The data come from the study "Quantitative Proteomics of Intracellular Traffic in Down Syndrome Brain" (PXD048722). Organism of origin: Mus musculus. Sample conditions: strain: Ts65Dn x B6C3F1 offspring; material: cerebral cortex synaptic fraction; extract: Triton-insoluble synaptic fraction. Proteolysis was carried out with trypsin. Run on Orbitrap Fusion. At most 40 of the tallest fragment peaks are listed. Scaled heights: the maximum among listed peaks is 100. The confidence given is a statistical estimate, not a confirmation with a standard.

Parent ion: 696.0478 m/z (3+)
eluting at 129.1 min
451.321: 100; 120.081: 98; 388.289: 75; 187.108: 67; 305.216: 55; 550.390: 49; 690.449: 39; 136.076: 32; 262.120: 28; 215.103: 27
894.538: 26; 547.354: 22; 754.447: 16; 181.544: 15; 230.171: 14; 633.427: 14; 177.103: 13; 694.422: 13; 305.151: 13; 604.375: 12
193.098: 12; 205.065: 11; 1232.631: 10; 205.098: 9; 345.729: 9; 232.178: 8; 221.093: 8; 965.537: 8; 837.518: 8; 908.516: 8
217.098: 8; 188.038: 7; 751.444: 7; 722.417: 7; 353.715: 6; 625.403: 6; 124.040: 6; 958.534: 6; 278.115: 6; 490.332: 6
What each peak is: 451.321: y1+ +K[+304.2071], 550.390: y2+ +V, 754.447: y4+ +GM[+15.9949], 958.534: y6+ +GF, 215.103: b2+ +DV, 908.516: b5+ +FNK[+304.2071], 965.537: b6+ +G, 633.427: y3-CH4SO+, 690.449: y4-CH4SO+, 837.518: y5-CH4SO+, 894.538: y6-CH4SO+, 187.108: a2+, 177.103: int(GF-CO), 193.098: int(GY-CO), 205.065: int(GM[+15.9949]), 205.098: int(GF), 221.093: int(GY), 262.120: int(FN), 278.115: int(GYG), 490.332: int(K[+304.2071]G), 547.354: int(NK[+304.2071]), 604.375: int(NK[+304.2071]G), 694.422: int(FNK[+304.2071]), 751.444: int(FNK[+304.2071]G), 120.081: immonium F, 136.076: immonium Y, 305.216: cleaved tag
Match: DVFNK[+304.2071]GYGFGM[+15.9949]VK[+304.2071]
Assignment confidence: 99%
Mods: a TMTpro tag on K5, oxidation on M11 and a TMTpro tag on K13 | Precursor mass error: +0.1 ppm | Explained intensity: 79% | Bonds covered: 7 of 12 | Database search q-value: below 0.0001 | Protein match: Non-selective voltage-gated ion channel VDAC3 (Vdac3, Q60931) | Species: Mus musculus | Precursor neutral mass: 2085.122 Da | Residues whose order the peaks leave open: D1-V2, F3-K5, G8-F9, G10-M11